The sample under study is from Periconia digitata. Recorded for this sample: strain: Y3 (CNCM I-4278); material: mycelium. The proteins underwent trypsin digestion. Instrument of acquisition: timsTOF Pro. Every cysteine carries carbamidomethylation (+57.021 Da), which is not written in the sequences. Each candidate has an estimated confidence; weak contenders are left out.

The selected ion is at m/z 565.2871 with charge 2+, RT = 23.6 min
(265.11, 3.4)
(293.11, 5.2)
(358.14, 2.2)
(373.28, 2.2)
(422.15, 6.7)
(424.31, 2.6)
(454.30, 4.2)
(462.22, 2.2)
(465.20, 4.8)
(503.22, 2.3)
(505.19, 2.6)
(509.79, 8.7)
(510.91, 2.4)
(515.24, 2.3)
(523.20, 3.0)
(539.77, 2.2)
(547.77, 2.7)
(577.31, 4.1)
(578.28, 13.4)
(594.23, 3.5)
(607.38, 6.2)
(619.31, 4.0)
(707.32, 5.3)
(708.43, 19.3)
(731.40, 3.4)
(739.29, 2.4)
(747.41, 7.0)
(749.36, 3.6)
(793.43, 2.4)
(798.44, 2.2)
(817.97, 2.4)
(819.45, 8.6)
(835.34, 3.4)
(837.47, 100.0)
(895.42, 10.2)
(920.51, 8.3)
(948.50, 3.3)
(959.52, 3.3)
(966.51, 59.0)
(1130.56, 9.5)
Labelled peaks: 373.28 y3, 607.38 y5, 708.43 y6, 837.47 y7, 966.51 y8, 293.11 b2, 422.15 b3, 523.20 b4, 819.45 y7-H2O, 948.50 y8-H2O, 505.19 b4-H2O, 739.29 b6-H2O
Ranking:
* YEETYALIK (confidence 0.99)
Modified residues: none | Theoretical neutral mass: 1128.5703 Da | Precursor mass error: -9.4 ppm | Explained intensity: 63% | Bond coverage: 5 of 8 | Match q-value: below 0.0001 | Residues whose order the peaks leave open: Y5-A6, L7-K9